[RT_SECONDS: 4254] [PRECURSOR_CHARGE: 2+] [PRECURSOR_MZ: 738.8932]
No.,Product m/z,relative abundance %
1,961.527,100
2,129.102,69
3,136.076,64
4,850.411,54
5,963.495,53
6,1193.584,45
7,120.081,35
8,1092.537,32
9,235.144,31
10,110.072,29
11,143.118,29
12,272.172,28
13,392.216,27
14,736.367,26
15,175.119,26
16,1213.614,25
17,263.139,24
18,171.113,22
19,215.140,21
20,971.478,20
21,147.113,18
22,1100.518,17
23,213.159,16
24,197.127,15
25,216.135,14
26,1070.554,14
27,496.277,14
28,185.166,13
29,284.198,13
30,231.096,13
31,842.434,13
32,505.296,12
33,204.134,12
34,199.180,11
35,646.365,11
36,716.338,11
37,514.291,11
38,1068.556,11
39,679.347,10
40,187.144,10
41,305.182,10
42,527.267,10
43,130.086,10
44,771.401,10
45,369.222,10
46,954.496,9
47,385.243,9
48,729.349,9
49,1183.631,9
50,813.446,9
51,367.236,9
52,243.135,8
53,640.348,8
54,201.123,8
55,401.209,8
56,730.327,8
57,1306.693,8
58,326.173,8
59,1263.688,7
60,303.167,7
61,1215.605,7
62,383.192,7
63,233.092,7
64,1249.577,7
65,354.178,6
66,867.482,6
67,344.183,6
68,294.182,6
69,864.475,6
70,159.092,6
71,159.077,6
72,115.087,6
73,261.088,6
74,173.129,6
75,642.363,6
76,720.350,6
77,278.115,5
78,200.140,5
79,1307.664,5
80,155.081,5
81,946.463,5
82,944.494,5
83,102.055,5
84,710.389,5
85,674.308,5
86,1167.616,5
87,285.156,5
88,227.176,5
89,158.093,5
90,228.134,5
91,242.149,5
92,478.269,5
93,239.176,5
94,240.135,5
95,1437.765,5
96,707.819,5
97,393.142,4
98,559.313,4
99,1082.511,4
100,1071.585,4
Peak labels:
- 147.113: y1 +K
- 204.134: y2 +G
- 305.182: y3 +T
- 392.216: y4 +S
- 505.296: y5 +I
- 679.347: y6 +C(+71.04)
- 736.367: y7 +G
- 850.411: y8 +N
- 963.495: y9 +I
- 1092.537: y10 +E
- 1193.584: y11 +T
- 710.389: y13²⁺ +II
- 171.113: b2 +GI
- 284.198: b3 +I
- 385.243: b4 +T
- 514.291: b5 +E
- 129.102: y1-H2O
- 130.086: y1-NH3
- 946.463: y9-NH3
- 367.236: b4-H2O
- 496.277: b5-H2O
- 1068.556: b10-NH3
- 143.118: a2
- 285.156: ING internal
- 326.173: ITE-H2O internal
- 344.183: ITE internal
- 102.055: imm(E)
Peptide call: GIITEINGC(+71.04)ISTGK
Confidence: 0.90
Modifications: propionamide on C9; Molecular formula: C62H109N17O22S; Monoisotopic mass: 1475.7654 Da; Mass error: +4.4 ppm; Explained intensity: 38%; Order not shown by the fragments: none

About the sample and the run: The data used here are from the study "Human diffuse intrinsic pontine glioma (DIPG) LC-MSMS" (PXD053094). Origin (species): Homo sapiens. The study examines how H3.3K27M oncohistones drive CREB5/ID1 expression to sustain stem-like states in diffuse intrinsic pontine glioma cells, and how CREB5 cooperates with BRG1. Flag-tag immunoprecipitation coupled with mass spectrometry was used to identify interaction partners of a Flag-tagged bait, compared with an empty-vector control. The sample: material: anti-Flag immunoprecipitate from whole-cell lysate; extract: Flag affinity pull-down, SDS-PAGE gel bands. Proteins were digested with trypsin. Spectra were recorded on Q Exactive HF using HCD fragmentation.